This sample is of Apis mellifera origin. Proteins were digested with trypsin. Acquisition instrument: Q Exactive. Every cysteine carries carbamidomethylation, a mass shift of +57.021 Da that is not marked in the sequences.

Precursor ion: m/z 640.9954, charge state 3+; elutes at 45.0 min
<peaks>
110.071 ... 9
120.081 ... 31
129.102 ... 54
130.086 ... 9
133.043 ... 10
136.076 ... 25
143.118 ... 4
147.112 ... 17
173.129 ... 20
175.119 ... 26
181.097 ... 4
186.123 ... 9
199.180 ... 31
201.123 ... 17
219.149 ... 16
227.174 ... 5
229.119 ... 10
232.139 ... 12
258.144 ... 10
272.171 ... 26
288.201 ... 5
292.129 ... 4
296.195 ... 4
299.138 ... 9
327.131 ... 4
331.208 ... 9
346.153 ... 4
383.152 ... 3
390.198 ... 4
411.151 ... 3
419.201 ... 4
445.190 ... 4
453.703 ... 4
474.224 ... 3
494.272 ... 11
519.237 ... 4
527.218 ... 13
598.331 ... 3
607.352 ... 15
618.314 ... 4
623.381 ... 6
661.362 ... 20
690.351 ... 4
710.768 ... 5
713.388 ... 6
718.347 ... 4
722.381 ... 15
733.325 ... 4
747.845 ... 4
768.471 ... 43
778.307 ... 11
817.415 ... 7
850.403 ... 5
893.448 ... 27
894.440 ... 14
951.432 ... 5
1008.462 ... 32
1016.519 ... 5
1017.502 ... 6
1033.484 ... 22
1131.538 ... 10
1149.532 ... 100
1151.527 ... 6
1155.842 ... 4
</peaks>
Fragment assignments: {"y1": 175.119, "y2": 288.201, "y5": 690.351, "y7": 951.432, "y9": 1149.532, "y12^2": 747.845, "b2": 227.174, "y9-18": 1131.538, "b3-18": 296.195, "a2": 199.180, "internal-CGK": 346.153, "imm C(cam)": 133.043}
Candidate sequences: {"LISICGKPTTCIECIR": "confident, 99%"}
Elemental formula: C80H141N23O25S3
Share of listed intensity explained: 25%
Backbone bonds with an ion: 7 of 15
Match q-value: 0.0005
Source protein: Heterogeneous nuclear ribonucleoprotein K isoform X1 (LOC409007, A0A7M7GSW6)
Residues: 214-229
Taxon: Apis mellifera